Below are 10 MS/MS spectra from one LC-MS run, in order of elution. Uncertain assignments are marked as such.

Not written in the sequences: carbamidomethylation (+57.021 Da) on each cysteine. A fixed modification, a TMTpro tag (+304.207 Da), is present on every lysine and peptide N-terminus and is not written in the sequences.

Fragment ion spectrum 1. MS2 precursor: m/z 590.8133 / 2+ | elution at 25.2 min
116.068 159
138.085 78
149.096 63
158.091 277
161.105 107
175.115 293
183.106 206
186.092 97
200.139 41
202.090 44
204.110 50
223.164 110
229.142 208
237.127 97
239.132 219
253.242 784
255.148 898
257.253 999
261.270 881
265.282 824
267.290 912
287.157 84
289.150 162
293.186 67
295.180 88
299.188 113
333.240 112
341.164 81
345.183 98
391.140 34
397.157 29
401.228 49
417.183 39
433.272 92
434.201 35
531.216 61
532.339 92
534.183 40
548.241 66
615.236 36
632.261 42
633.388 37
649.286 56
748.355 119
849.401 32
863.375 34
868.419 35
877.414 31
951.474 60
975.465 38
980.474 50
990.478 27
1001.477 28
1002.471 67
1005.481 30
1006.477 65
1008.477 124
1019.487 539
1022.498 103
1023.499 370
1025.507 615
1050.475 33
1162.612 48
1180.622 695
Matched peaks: 434.201 -> y4; 548.241 -> y5; 649.286 -> y6; 748.355 -> y7; 433.272 -> b1; 532.339 -> b2; 633.388 -> b3; 158.091 -> y1-NH3; 531.216 -> y5-NH3; 632.261 -> y6-NH3; 1180.622 -> p
Plausible peptides:
1. QVTNSGDR - probable
Modified residues: only the fixed ones
Intensity explained: 13%
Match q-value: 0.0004
Measured neutral mass: 1179.612 Da
Stretches of unproven order: S5-R8

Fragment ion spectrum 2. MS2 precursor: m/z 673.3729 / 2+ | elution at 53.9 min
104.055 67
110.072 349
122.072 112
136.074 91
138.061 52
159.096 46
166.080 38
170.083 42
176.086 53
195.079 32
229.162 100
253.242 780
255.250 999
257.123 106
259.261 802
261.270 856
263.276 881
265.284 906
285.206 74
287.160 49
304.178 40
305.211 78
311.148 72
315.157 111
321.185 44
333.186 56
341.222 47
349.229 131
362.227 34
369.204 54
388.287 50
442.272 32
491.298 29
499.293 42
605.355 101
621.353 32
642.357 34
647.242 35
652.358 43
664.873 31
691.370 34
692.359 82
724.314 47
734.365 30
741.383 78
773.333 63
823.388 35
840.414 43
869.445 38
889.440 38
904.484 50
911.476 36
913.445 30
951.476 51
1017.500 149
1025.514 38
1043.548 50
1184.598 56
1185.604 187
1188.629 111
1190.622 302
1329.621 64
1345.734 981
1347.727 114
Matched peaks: 734.365 -> y6; 904.484 -> y8; 442.272 -> b1; 499.293 -> b2; 911.476 -> b6-H2O; 664.873 -> p-NH3^2; 1345.734 -> p; 110.072 -> H immonium
Plausible peptides:
1. HGIESTLER - probable
Modified residues: only the fixed ones
Intensity explained: 15%
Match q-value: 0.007
Measured neutral mass: 1344.731 Da
Stretches of unproven order: E4-R9

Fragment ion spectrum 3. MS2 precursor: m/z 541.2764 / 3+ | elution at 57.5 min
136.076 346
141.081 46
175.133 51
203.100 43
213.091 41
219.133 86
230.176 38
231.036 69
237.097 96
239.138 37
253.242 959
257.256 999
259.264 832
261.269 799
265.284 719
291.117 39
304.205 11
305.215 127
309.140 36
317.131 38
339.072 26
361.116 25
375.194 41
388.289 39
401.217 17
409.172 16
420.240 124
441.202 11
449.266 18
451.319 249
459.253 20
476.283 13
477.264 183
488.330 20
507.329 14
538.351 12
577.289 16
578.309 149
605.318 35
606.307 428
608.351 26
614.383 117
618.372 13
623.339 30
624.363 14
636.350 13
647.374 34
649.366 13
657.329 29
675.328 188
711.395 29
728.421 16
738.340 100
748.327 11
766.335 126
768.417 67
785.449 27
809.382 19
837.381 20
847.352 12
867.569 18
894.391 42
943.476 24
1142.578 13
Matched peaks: 451.319 -> y1; 614.383 -> y2; 728.421 -> y3; 785.449 -> y4; 420.240 -> b1; 477.264 -> b2; 606.307 -> b3; 766.335 -> b4; 837.381 -> b5; 894.391 -> b6; 711.395 -> y3-NH3; 768.417 -> y4-NH3; 459.253 -> b2-H2O; 748.327 -> b4-H2O; 449.266 -> a2; 578.309 -> a3; 738.340 -> a4; 809.382 -> a5; 361.116 -> internal ECA; 136.076 -> Y immonium; 305.215 -> cleaved tag
Plausible peptides:
1. DGECAGNYK - confident
Modified residues: only the fixed ones
Intensity explained: 29%
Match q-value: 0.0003
Measured neutral mass: 1620.807 Da
Stretches of unproven order: none

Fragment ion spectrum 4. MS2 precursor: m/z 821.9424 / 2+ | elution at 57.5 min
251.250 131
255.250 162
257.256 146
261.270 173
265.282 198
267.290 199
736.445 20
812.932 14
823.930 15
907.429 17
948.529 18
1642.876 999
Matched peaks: 736.445 -> y4; 948.529 -> y6; 907.429 -> b6; 812.932 -> p-H2O^2; 1642.876 -> p
Plausible peptides:
1. SESSPDGEVK - possible
Measured neutral mass: 1641.870 Da

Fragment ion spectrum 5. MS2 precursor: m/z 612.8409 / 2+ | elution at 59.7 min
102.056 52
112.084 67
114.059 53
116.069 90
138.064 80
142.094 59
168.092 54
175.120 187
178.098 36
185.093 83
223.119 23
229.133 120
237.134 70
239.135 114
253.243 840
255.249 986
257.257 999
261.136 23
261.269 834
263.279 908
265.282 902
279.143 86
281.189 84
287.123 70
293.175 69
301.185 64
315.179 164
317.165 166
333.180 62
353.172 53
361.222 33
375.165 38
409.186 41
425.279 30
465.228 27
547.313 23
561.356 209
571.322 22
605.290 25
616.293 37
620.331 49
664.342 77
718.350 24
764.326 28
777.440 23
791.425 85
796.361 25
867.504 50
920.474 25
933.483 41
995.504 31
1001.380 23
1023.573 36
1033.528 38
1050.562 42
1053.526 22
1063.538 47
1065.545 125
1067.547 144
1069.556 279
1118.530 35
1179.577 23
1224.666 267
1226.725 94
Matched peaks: 175.120 -> y1; 361.222 -> y3; 791.425 -> y7; 664.342 -> b3; 777.440 -> b4; 1050.562 -> b7; 933.483 -> b6-H2O; 102.056 -> E immonium
Plausible peptides:
1. ETELSSVR - probable
Modified residues: only the fixed ones
Intensity explained: 6%
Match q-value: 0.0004
Measured neutral mass: 1223.667 Da
Stretches of unproven order: T2-E3, S6-V7

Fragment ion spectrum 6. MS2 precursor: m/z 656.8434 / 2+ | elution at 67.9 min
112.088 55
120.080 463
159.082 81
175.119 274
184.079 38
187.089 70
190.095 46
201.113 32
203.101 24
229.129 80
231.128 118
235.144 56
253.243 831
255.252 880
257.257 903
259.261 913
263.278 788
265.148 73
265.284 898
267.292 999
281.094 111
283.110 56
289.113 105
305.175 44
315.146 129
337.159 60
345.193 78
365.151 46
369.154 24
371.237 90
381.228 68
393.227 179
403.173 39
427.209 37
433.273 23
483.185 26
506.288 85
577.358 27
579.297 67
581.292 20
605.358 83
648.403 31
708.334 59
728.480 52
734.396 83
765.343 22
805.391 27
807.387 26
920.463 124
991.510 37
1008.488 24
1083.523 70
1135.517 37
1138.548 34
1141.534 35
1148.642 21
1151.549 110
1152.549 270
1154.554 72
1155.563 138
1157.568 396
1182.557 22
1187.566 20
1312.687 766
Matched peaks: 175.119 -> y1; 393.227 -> y3; 579.297 -> y5; 708.334 -> y6; 807.387 -> y7; 506.288 -> b2; 605.358 -> b3; 734.396 -> b4; 920.463 -> b6; 991.510 -> b7; 1138.548 -> b8; 577.358 -> a3; 1312.687 -> p; 112.088 -> R-NH3 immonium; 120.080 -> F immonium
Plausible peptides:
1. SNVEADAFR - probable
Modified residues: only the fixed ones
Intensity explained: 21%
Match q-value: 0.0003
Organism: Cricetulus griseus
Measured neutral mass: 1311.672 Da
Stretches of unproven order: S1-N2, A5-D6

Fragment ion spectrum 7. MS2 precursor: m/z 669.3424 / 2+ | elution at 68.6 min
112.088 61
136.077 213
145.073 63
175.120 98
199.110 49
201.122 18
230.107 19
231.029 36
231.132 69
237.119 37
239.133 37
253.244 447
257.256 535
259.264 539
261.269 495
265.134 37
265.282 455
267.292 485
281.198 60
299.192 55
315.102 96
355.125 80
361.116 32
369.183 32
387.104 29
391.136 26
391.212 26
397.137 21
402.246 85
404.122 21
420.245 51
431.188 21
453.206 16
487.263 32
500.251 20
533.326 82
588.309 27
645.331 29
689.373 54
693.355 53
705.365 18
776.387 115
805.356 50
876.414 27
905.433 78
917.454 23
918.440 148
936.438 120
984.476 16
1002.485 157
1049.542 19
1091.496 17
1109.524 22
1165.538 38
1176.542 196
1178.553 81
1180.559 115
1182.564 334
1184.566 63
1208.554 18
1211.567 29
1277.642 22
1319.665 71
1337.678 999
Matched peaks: 175.120 -> y1; 402.246 -> y3; 645.331 -> y5; 805.356 -> y6; 918.440 -> y7; 420.245 -> b1; 533.326 -> b2; 693.355 -> b3; 936.438 -> b5; 1049.542 -> b6; 500.251 -> y4-NH3; 1337.678 -> p; 112.088 -> R-NH3 immonium
Plausible peptides:
1. DICQDLNR - probable
Modified residues: only the fixed ones
Intensity explained: 24%
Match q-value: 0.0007
Measured neutral mass: 1336.670 Da
Stretches of unproven order: Q4-D5

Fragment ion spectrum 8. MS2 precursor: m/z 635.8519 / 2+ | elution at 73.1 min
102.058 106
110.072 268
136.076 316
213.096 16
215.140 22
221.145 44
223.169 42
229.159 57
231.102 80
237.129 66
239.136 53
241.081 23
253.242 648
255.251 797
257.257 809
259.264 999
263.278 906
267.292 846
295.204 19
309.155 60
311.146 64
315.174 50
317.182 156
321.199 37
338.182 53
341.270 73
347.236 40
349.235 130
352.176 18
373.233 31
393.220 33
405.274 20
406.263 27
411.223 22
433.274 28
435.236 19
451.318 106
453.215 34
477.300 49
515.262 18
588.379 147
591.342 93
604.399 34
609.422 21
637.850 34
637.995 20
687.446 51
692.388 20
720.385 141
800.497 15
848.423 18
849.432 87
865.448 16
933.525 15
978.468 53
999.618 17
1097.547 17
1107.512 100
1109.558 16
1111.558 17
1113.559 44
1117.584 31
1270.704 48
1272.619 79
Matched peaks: 338.182 -> y2; 453.215 -> y3; 865.448 -> y7; 406.263 -> b1; 604.399 -> b3; 933.525 -> b6; 848.423 -> y7-NH3; 800.497 -> b5-H2O; 1270.704 -> p; 136.076 -> Y immonium
Plausible peptides:
1. TVVVDDYR - probable
Modified residues: only the fixed ones
Intensity explained: 7%
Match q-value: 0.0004
Measured neutral mass: 1269.689 Da
Stretches of unproven order: V4-D5, Y7-R8
Probably mixed in: TANEEEEIVHK (3+, m/z 636.35): 451.318 -> y1; 477.300 -> b2; 588.379 -> y2; 591.342 -> b3; 687.446 -> y3; 720.385 -> b4; 849.432 -> b5; 978.468 -> b6; 1107.512 -> b7

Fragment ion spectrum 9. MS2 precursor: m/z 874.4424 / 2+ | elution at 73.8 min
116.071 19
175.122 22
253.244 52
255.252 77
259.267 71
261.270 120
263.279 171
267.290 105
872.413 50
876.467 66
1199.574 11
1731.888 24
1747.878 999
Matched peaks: 175.122 -> y1; 872.413 -> y7; 876.467 -> b7; 1199.574 -> b10-H2O; 1747.878 -> p
Plausible peptides:
1. VGVSGGDPEDNEIR - possible
Measured neutral mass: 1746.870 Da

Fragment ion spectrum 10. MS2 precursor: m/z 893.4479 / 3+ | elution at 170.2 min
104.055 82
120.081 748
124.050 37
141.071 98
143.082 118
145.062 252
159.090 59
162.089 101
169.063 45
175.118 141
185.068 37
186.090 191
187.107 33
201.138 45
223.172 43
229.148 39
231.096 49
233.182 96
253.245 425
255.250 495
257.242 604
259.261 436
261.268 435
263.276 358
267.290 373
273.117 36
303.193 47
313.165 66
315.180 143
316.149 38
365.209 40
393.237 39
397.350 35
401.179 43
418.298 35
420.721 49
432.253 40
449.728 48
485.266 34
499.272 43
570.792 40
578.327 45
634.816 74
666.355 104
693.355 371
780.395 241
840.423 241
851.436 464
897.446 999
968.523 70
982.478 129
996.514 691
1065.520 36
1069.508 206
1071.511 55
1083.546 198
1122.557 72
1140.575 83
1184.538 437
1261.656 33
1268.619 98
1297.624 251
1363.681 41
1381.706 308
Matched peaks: 175.118 -> y1; 432.253 -> y4; 666.355 -> y6; 780.395 -> y7; 851.436 -> y8; 982.478 -> y9; 1069.508 -> y10; 1184.538 -> y11; 1297.624 -> y12; 418.298 -> b1; 578.327 -> b2; 693.355 -> b3; 840.423 -> b4; 897.446 -> b5; 996.514 -> b6; 1083.546 -> b7; 1140.575 -> b8; 1268.619 -> b9; 1381.706 -> b10; 315.180 -> y3-H2O; 1122.557 -> b8-H2O; 968.523 -> a6; 145.062 -> internal SG; 187.107 -> internal VS; 273.117 -> internal SGQ; 316.149 -> internal IDS; 104.055 -> M immonium; 120.081 -> F immonium
Plausible peptides:
1. LCDFGVSGQLIDSMANSFVGTR - confident
Modified residues: only the fixed ones
Intensity explained: 58%
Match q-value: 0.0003
Measured neutral mass: 2677.322 Da
Stretches of unproven order: S17-F18, V19-T21

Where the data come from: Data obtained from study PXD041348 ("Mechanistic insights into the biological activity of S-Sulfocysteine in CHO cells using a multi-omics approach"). The sample derives from Cricetulus griseus. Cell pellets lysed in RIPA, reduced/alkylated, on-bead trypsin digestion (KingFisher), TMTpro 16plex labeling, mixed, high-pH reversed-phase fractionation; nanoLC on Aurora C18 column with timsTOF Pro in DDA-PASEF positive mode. Conditions of this sample: run type: fraction series; strain: CHO-K1 GS; material: cells; extract: tryptic peptides, high pH reversed-phase fraction; fraction: fraction 1. Enzyme used for proteolysis: trypsin. Acquired on timsTOF Pro.